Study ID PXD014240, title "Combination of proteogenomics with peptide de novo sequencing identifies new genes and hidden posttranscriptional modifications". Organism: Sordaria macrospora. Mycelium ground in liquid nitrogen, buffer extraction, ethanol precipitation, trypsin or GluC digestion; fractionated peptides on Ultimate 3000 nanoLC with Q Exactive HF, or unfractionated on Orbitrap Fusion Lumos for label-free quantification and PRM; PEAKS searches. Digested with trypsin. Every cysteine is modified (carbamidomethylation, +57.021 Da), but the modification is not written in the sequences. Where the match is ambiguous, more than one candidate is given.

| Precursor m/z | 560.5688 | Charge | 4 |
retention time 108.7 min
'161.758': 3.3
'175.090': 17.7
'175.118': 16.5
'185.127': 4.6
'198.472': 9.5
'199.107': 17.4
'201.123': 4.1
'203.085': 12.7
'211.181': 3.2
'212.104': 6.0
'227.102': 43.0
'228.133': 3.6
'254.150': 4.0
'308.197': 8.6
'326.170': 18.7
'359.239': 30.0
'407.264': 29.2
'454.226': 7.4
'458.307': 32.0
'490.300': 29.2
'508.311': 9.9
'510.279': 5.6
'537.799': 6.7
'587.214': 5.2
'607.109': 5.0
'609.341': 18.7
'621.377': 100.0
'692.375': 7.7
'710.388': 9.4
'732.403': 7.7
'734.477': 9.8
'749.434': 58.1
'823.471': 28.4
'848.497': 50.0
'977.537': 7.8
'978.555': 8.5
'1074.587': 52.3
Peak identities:
y1 +R 175.118
y3 +AL 359.239
y4 +V 458.307
y6 +QY 749.434
y7 +V 848.497
y8 +E 977.537
y9 +P 1074.587
y9++ 537.799
b2 +MA 203.085
b6 609.341
b7 +T 710.388
b8 +L 823.471
y6-NH3 732.403
b7-H2O 692.375
a2 175.090
internal-IA 185.127
internal-PE-CO 199.107
internal-VT 201.123
internal-PE 227.102
internal-VQ 228.133
internal-PPL 308.197
internal-PEV 326.170
internal-PPLV 407.264
internal-PEVQ 454.226
internal-PPLVT 508.311
Candidates, best first:
* MAPPLVTLIASAPEVQYVALR (prob. 99%)
Theoretical neutral mass: 2238.2446 Da; Intensity explained: 73%; Cleavages seen: 11 of 20; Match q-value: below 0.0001; Protein's organism: Sordaria macrospora; Precursor neutral mass: 2238.246 Da